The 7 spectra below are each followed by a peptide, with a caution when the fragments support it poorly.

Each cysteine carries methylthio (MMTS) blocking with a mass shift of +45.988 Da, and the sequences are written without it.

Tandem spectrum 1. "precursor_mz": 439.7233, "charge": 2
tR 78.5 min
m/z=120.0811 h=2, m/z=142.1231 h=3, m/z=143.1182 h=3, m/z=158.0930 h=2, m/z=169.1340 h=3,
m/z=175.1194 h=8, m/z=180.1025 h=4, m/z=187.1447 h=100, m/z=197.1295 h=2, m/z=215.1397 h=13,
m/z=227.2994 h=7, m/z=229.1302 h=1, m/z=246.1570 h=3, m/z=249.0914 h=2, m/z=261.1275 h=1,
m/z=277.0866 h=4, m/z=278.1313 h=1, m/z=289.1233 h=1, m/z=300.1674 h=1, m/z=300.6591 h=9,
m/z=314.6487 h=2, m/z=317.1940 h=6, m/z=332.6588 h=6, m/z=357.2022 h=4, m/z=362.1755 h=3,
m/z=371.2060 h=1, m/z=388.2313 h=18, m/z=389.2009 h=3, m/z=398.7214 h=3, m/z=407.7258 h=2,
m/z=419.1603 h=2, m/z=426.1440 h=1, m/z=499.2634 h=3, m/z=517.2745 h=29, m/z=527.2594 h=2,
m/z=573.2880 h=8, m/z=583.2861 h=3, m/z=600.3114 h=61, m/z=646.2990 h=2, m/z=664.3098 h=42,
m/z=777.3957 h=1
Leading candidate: TIM(ox)EAAAR (0.99)
Formula: C35H63N11O13S | Error: -0.8 ppm | Explained intensity: 88% | Cleavages seen: 7 of 7 | Order taken from the database: none
Identified fragments:
| m/z | ion |
|---|---|
| 187.14 | a2 |
| 600.31 | y6-CH4SO |
| 664.31 | y6 |
| 517.27 | y5 |
| 388.23 | y4 |
| 215.14 | b2 |
| 300.66 | y6-CH4SO++ |
| 175.12 | y1 |
| 332.66 | y6++ |
| 317.19 | y3 |
| 357.20 | y7-CH4SO++ |
| 277.09 | internal-M(ox)E |
| 246.16 | y2 |
| 389.20 | y7++ |
| 499.26 | y5-H2O |
| 362.18 | b3 |
| 197.13 | b2-H2O |
| 407.73 | precursor-CH4SO++ |
| 646.30 | y6-H2O |
| 249.09 | internal-M(ox)E-CO |
| 419.16 | internal-M(ox)EAA |
| 158.09 | y1-NH3 |
| 261.13 | internal-IM(ox) |
| 229.13 | y2-NH3 |
| 300.17 | y3-NH3 |
| 777.40 | y7 |
| 371.21 | y4-NH3 |

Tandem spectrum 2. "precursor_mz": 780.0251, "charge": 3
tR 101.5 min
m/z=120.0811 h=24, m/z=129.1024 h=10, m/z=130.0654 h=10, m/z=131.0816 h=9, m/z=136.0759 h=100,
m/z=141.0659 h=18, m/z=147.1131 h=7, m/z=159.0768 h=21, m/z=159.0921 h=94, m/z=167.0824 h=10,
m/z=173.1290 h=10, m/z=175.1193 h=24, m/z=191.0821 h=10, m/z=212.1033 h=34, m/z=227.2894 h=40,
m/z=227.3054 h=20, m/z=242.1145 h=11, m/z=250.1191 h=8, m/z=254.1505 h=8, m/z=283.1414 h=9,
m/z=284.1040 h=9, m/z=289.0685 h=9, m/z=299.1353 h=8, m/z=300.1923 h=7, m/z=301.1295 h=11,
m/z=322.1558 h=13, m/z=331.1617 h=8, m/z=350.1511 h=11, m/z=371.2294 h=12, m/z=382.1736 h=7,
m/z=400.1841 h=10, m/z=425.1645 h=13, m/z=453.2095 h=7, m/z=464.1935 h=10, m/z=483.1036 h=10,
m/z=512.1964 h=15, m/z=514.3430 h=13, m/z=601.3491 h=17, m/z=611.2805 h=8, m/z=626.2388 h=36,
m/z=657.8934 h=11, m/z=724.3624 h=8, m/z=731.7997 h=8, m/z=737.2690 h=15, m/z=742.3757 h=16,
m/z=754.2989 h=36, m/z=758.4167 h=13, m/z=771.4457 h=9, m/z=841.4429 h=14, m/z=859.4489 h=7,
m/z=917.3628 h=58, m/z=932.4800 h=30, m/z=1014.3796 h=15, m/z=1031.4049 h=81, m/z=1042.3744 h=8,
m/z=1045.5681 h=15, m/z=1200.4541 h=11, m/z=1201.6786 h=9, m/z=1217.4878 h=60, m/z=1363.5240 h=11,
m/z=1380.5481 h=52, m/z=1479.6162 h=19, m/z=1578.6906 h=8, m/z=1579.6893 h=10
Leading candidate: GTASTAASIVVYWNYQNSTCR (0.99)
Formula: C100H152N28O33S2 | Error: +0.7 ppm | Explained intensity: 71% | Cleavages seen: 12 of 20 | From protein: Protease 1 (P15636) | Protein positions: 266-286 | Order taken from the database: G1-T2, A3-I9, T19-C20
Identified fragments:
| m/z | ion |
|---|---|
| 136.08 | imm Y |
| 159.09 | imm W |
| 1031.40 | y8 |
| 1217.49 | y9 |
| 917.36 | y7 |
| 1380.55 | y10 |
| 754.30 | y6 |
| 626.24 | y5 |
| 212.10 | b3-H2O |
| 175.12 | y1 |
| 159.08 | b2 |
| 1479.62 | y11 |
| 141.07 | b2-H2O |
| 742.38 | b9-H2O |
| 1014.38 | y8-NH3 |
| 512.20 | y4 |
| 737.27 | y6-NH3 |
| 841.44 | b10-H2O |
| 425.16 | y3 |
| 322.16 | internal-YW-CO |
| 371.23 | internal-ASIV |
| 1363.52 | y10-NH3 |
| 1200.45 | y9-NH3 |
| 301.13 | internal-WN |
| 350.15 | internal-YW |
| 1579.69 | y12 M+1 |
| 464.19 | internal-YWN |
| 400.18 | b5-H2O |
| 131.08 | a2 |
| 299.14 | b4-H2O |
| 731.80 | y11-NH3++ |
| 331.16 | internal-ASTA |
| 1578.69 | y12 |
| 300.19 | internal-SIV |
| 859.45 | b10 |

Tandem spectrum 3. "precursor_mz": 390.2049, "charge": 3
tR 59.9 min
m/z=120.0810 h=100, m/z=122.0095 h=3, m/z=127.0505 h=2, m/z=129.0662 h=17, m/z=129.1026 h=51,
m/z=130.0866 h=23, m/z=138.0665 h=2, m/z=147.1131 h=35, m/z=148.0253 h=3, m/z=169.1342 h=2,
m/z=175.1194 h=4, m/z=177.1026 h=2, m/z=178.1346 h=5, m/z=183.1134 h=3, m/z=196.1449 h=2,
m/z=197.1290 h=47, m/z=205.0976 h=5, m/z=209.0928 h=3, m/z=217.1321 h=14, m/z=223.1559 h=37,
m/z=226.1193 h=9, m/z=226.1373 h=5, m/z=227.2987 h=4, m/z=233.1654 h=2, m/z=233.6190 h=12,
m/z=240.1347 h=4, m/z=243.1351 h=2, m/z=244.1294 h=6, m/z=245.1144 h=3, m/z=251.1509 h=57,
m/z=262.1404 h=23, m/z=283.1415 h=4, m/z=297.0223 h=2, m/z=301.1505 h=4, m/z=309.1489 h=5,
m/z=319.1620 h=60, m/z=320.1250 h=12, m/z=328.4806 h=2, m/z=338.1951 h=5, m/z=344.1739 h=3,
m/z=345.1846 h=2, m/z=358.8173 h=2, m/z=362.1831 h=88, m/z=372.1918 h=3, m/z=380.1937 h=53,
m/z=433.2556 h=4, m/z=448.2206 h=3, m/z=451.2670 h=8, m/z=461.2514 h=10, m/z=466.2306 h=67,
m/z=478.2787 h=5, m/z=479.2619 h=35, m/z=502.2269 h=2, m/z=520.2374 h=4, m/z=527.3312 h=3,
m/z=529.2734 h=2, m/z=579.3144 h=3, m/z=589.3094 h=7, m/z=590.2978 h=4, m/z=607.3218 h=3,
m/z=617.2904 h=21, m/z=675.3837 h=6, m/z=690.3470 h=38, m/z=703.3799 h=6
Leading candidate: HIEVQ(-nh3)IFGDK (0.70)
Identified fragments:
| m/z | ion |
|---|---|
| 120.08 | imm F |
| 362.18 | b3-H2O |
| 466.23 | y4 |
| 319.16 | y3 |
| 251.15 | b2 |
| 380.19 | b3 |
| 129.10 | y1-H2O |
| 690.35 | y6 |
| 223.16 | a2 |
| 147.11 | y1 |
| 479.26 | b4 |
| 130.09 | y1-NH3 |
| 262.14 | y2 |
| 320.13 | internal-FGD |
| 233.62 | y4++ |
| 461.25 | b4-H2O |
| 451.27 | a4 |
| 244.13 | y2-H2O |
| 675.38 | a6 |
| 703.38 | b6 |
| 205.10 | internal-FG |
| 301.15 | y3-H2O |
| 240.13 | b4++ |
| 590.30 | b5 |
| 372.19 | internal-Q(-nh3)IF |
| 579.31 | y5 |
| 448.22 | y4-H2O |
| 245.11 | y2-NH3 |
| 243.14 | internal-IE |
| 177.10 | internal-FG-CO |

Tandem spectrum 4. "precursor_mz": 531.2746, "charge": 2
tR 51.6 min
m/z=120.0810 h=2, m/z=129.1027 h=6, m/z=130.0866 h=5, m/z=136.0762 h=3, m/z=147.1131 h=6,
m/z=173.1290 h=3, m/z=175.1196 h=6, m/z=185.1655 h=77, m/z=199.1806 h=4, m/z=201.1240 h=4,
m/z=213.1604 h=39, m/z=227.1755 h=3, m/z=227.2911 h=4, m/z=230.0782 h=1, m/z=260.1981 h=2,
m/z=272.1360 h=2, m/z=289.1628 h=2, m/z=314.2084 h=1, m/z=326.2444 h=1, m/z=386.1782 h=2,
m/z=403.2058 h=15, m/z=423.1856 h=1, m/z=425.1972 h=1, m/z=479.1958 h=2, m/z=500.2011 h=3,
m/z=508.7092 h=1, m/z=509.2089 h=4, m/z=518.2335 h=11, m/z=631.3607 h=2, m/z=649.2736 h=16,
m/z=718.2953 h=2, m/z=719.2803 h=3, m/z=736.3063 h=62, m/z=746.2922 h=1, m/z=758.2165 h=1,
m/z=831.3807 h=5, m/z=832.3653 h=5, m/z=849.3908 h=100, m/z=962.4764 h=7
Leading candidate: VILSMDNNR (0.99)
Formula: C43H76N14O15S | Error: +1.1 ppm | Explained intensity: 90% | Cleavages seen: 8 of 8 | From protein: Keratin, type II cytoskeletal 1 (KRT1, P04264) | Protein positions: 335-343 | Order taken from the database: none
Identified fragments:
| m/z | ion |
|---|---|
| 849.39 | y7 |
| 185.17 | a2 |
| 736.31 | y6 |
| 213.16 | b2 |
| 649.27 | y5 |
| 403.21 | y3 |
| 518.23 | y4 |
| 962.48 | y8 |
| 175.12 | y1 |
| 832.37 | y7-NH3 |
| 831.38 | y7-H2O |
| 199.18 | internal-IL-CO |
| 201.12 | internal-LS |
| 173.13 | internal-LS-CO |
| 719.28 | y6-NH3 |
| 227.18 | internal-IL |
| 386.18 | y3-NH3 |
| 289.16 | y2 |
| 718.30 | y6-H2O |
| 272.14 | y2-NH3 |
| 314.21 | internal-ILS |
| 326.24 | b3 |
| 425.20 | y7++ |
| 230.08 | internal-DN |

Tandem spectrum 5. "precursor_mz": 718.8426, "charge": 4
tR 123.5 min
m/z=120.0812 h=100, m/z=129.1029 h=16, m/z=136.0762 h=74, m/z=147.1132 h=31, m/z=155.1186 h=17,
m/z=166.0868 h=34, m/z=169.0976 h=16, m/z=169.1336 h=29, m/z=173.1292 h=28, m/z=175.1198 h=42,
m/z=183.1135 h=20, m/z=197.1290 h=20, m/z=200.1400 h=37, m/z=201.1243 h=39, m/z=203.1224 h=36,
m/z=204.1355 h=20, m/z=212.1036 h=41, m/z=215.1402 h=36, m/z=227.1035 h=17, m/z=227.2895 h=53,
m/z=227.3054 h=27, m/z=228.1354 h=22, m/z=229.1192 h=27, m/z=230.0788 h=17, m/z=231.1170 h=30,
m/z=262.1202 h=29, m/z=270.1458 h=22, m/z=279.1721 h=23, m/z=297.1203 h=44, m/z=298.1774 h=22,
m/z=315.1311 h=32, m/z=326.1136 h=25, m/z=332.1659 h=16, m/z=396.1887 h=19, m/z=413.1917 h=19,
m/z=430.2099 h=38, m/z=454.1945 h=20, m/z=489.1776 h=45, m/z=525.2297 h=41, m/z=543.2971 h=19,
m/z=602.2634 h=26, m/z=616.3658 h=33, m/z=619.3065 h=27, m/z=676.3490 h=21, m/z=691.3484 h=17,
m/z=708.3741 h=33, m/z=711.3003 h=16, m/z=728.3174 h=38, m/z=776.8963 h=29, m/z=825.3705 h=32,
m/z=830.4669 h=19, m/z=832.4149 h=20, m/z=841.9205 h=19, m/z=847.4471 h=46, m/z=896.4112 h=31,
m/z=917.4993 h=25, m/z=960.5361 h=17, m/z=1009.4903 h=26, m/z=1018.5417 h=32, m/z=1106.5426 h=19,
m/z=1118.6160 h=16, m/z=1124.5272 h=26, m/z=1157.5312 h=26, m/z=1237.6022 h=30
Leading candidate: VMTPNPECASLETTILDALHTMHDGK selected as M+2 (0.85)
Formula: C120H196N32O41S4 | Explained intensity: 19% | Cleavages seen: 9 of 25 | From protein: CBS domain-containing protein CBSCBSPB3 (CBSCBSPB3, Q9LF97) | Protein positions: 301-326 | Order taken from the database: V1-M2, P4-E12, T13-I15, A18-L19, H20-D24
Identified fragments:
| m/z | ion |
|---|---|
| 203.12 | a2 |
| 825.37 | y7 |
| 147.11 | y1 |
| 231.12 | b2 |
| 1237.60 | y11 |
| 776.90 | y14++ |
| 619.31 | y11++ |
| 1124.53 | y10 |
| 1009.49 | y9 |
| 832.41 | y15-H2O++ |
| 204.14 | y2 |
| 413.19 | y7++ |
| 332.17 | b3 |
| 129.10 | y1-H2O |

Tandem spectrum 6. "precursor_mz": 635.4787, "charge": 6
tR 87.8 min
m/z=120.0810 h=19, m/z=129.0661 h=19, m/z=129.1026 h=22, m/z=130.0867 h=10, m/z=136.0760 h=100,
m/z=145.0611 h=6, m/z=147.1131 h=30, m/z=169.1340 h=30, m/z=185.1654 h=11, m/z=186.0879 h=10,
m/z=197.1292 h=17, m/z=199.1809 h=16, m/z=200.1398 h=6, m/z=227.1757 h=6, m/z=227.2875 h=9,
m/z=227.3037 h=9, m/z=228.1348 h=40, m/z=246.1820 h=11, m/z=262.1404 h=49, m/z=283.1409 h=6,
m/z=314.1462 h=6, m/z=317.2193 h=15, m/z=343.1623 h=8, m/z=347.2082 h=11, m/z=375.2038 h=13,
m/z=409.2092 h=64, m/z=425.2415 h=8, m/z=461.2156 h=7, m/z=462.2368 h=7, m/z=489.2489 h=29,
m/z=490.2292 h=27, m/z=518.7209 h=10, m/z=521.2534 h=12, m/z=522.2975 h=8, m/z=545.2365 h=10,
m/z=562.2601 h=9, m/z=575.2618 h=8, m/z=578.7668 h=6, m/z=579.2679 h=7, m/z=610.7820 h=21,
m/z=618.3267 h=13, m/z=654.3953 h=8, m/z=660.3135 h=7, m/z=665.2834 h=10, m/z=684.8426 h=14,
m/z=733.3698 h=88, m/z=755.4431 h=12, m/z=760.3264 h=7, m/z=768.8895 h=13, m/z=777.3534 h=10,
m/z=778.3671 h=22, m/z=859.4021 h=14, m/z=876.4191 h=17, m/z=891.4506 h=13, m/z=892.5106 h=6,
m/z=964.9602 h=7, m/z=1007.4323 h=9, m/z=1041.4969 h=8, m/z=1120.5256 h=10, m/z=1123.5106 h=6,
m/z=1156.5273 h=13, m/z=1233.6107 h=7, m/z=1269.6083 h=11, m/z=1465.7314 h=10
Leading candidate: GAANFTSQVIIMNHPGQIGN(deam)GYAPVLDCHTSHIAVK (0.85)
Formula: C166H259N47O50S3 | Error: -1.2 ppm | Explained intensity: 66% | Cleavages seen: 18 of 35 | Order taken from the database: G1-A2, A3-N4, S7-Q8, I10-I18, G19-Y22, C28-H29, S31-I33
Identified fragments:
| m/z | ion |
|---|---|
| 136.08 | imm Y |
| 733.37 | y13++ |
| 228.13 | internal-QV |
| 147.11 | y1 |
| 169.13 | internal-PV-CO |
| 489.25 | y13+++ |
| 129.10 | y1-H2O |
| 120.08 | imm F |
| 129.07 | b2 |
| 197.13 | internal-PV |
| 876.42 | b9 |
| 199.18 | internal-II-CO |
| 317.22 | y3 |
| 684.84 | y12++ |
| 859.40 | b9-NH3 |
| 768.89 | y14++ |
| 1156.53 | y10 |
| 521.25 | y9++ |
| 755.44 | y7 |
| 1269.61 | y11 |
| 246.18 | y2 |
| 1465.73 | y13 |
| 777.35 | b8 |
| 130.09 | y1-NH3 |
| 186.09 | internal-AN |
| 545.24 | b6-NH3 |
| 562.26 | b6 |
| 343.16 | internal-IGN(deam)G |
| 425.24 | internal-PVLD |
| 654.40 | y6 |
| 1041.50 | y9 |
| 579.27 | y10++ M+1 |
| 461.22 | b5 |
| 760.33 | b8-NH3 |
| 964.96 | y18++ |
| 227.18 | internal-II |
| 283.14 | internal-PGQ |
| 578.77 | y10++ |
| 200.14 | internal-QV-CO |
| 314.15 | b4 |

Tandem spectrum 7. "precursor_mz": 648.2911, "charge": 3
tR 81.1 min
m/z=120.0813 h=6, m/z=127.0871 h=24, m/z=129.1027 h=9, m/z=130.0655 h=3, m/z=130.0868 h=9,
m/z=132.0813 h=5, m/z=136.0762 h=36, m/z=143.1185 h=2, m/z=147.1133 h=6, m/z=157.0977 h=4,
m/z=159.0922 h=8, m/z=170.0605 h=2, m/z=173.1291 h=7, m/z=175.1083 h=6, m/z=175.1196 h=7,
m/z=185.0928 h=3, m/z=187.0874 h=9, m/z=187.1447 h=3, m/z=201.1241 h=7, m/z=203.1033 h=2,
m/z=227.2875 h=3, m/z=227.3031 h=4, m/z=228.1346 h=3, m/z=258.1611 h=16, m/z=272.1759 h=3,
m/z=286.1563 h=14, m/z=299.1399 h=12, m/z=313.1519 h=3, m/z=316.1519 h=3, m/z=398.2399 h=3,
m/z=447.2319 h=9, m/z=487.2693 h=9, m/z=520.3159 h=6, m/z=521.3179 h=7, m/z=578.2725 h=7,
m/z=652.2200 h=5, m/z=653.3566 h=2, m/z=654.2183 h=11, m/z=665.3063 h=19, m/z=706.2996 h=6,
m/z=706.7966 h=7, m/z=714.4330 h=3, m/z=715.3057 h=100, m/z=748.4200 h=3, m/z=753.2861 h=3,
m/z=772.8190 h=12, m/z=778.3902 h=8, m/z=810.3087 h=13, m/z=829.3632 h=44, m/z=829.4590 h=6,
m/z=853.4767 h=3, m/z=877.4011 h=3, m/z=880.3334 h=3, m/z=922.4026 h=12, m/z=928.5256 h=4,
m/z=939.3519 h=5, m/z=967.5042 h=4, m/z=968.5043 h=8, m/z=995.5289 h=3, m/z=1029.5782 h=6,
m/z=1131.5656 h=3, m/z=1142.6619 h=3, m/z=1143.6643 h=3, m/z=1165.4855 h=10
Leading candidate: VWLDPNESSDISMANSR and a sodium ion in place of a proton (+21.982 Da), position not fixed by the fragments (0.90)
Identified fragments:
| m/z | ion |
|---|---|
| 715.31 | y13++ |
| 829.36 | y15++ |
| 665.31 | y6 |
| 258.16 | a2 |
| 286.16 | b2 |
| 922.40 | y16++ |
| 772.82 | y14++ |
| 1165.49 | b10 |
| 447.23 | y4 |
| 159.09 | imm W |
| 778.39 | y7 |
| 578.27 | y5 |
| 706.80 | y13-NH3++ |
| 201.12 | internal-IS |
| 173.13 | internal-IS-CO |
| 175.12 | y1 |
| 706.30 | y13-H2O++ |
| 652.22 | internal-PNESSD(na) |

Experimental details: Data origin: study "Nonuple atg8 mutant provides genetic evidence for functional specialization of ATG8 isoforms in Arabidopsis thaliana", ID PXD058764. Organism: Arabidopsis thaliana. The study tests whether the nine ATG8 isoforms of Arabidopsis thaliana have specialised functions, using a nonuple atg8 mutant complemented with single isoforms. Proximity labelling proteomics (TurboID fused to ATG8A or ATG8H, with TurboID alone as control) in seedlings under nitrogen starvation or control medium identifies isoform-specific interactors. Seedlings in ½ MS or nitrogen-free ½ MS overnight, 50 µM biotin 1 h; streptavidin pull-down, on-bead trypsin digestion; nanoLC C18 120 min gradient, Orbitrap Exploris 480 DDA with FAIMS (CV −45/−60/−75 V). Sample details: strain: Col-0; material: seedlings, 7-day-old; extract: streptavidin pull-down of biotinylated proteins, on-bead trypsin digest. The proteins had been digested by trypsin. The spectra come from Orbitrap Exploris 480, and fragmentation was by HCD.